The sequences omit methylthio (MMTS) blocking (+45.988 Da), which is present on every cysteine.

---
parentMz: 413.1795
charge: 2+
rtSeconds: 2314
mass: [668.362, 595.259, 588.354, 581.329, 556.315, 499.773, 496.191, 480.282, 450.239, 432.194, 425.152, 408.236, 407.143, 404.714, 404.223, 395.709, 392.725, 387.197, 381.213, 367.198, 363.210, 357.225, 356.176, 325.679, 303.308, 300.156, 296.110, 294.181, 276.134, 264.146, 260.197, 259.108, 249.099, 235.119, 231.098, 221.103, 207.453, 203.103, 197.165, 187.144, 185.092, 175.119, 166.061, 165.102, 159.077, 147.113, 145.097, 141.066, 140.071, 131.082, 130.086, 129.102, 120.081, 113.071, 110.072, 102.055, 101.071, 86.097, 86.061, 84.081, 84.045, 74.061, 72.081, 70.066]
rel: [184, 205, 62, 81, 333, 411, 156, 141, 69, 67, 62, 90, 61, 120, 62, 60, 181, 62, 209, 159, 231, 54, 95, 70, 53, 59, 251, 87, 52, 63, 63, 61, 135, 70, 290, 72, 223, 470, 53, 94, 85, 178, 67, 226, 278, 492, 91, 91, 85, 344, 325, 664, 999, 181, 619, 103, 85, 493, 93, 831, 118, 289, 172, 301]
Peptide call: TEVAECK
Reliability: very strong, 99%
Monoisotopic mass: 824.3408 Da | Matched intensity: 36% | Bond coverage: 5 of 6 | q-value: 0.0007 | Protein: General transcription factor 3C polypeptide 4 (Gtf3c4, Q8BMQ2) | Residues: 120-126 | Precursor neutral mass: 824.344 Da
Annotated peaks:
| m/z | ion |
|---|---|
| 147.113 | y1 |
| 296.110 | y2 |
| 425.152 | y3 |
| 496.191 | y4 |
| 595.259 | y5 |
| 231.098 | b2 |
| 129.102 | y1-H2O |
| 130.086 | y1-NH3 |
| 407.143 | y3-H2O |
| 74.061 | a1 |
| 203.103 | a2 |
| 300.156 | internal EVA |
| 72.081 | immonium V |
| 84.045 | immonium E-H2O |
| 84.081 | immonium K-NH3 |
| 102.055 | immonium E |

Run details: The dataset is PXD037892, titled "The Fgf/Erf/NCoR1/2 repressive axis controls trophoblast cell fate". Derived from Mus musculus. Recorded for this sample: strain: TSGFP trophoblast stem cell line; material: trophoblast stem cells; genotype: Tbl1x-3xFlag overexpression; treatment: PD0325901; dose: 3 µM; extract: anti-FLAG co-immunoprecipitation of nuclear extract, on-bead digest; method: Q Exactive HF. Peptides were generated by digestion with trypsin. Tandem mass spectra were obtained by HCD.